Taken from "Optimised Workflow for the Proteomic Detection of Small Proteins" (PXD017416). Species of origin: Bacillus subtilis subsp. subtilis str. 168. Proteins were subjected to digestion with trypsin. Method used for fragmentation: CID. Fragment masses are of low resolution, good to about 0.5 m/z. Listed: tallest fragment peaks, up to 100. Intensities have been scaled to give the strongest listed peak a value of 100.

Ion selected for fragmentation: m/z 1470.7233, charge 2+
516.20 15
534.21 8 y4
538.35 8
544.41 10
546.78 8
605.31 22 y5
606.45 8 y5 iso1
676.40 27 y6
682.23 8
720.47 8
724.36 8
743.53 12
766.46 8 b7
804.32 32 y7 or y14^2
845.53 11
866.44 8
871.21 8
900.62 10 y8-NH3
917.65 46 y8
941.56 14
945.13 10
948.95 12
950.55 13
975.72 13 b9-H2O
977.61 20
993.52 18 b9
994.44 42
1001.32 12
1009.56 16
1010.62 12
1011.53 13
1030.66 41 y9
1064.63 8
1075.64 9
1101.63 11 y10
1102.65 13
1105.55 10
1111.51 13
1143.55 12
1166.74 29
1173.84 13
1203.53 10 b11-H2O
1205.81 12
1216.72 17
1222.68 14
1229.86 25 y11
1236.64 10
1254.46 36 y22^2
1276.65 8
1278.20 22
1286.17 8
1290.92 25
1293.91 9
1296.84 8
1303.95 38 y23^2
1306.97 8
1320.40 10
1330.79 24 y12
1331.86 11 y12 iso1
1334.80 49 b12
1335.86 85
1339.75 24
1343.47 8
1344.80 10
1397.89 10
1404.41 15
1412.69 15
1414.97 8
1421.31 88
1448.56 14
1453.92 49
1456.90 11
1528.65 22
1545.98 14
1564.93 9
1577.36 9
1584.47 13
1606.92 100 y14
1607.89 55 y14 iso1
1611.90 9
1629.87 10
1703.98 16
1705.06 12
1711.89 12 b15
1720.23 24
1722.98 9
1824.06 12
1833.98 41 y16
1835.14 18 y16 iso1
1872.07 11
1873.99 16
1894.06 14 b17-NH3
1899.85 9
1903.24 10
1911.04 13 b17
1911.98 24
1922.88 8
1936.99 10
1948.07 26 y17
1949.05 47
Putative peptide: (carb)-GYAVGQFNLNNLEFTQAILQAAEEEK
Estimated probability: 85%
Close rivals: none
Elemental formula: C130H198N34O44
Calculated mass: 2939.4301 Da
Error: +0.7 ppm
Cleavages seen: 14 of 25
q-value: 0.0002
Source protein: Probable fructose-bisphosphate aldolase (fbaA, P13243)
Residues: 17-42
Protein's organism: Bacillus subtilis
Precursor neutral mass: 2939.432 Da
Order not shown by the fragments: G1-A3, G5-F7, N8-L9, N11-L12, E13-F14, L19-Q20, E23-K26